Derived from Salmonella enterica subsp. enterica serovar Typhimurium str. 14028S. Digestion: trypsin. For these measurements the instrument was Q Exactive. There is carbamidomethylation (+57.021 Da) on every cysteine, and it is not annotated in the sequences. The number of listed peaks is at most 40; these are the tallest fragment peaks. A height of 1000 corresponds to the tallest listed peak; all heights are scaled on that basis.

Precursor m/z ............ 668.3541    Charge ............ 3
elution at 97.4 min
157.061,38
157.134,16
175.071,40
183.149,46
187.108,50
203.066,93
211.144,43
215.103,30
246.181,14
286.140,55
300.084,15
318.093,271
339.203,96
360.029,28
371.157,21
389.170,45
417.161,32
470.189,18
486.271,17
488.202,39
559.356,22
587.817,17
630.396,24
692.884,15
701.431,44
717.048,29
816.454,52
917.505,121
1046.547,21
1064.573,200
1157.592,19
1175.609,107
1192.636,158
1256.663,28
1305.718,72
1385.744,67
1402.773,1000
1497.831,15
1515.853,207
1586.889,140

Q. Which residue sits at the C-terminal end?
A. K, lysine.

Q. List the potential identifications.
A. SDDVALPLQFTDAAANKVK
How sure: secure, 99%
Lower-ranked matches: none in contention

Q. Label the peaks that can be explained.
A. 246.181 [y2]; 559.356 [y5]; 630.396 [y6]; 701.431 [y7]; 816.454 [y8]; 917.505 [y9]; 1064.573 [y10]; 1192.636 [y11]; 1305.718 [y12]; 1402.773 [y13]; 1515.853 [y14]; 1586.889 [y15]; 203.066 [b2]; 318.093 [b3]; 417.161 [b4]; 488.202 [b5]; 1175.609 [y11-17]; 587.817 [y11-18^2]; 1385.744 [y13-17]; 692.884 [y13-18^2]; 1497.831 [y14-18]; 300.084 [b3-18]; 470.189 [b5-18]; 175.071 [a2]; 183.149 [internal-LP-28]; 187.108 [internal-DV-28]; 211.144 [internal-LP]; 215.103 [internal-DV]; 286.140 [internal-DVA]; 339.203 [internal-PLQ]; 486.271 [internal-PLQF]

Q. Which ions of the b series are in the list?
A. b2, b3, b4 and b5.

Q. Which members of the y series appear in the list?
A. y2, y5, y6, y7, y8, y9, y10, y11, y12, y13, y14 and y15.

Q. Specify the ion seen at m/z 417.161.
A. The ion at m/z 417.161 is b4, corresponding to the first 4 residues (SDDV), charge 1+.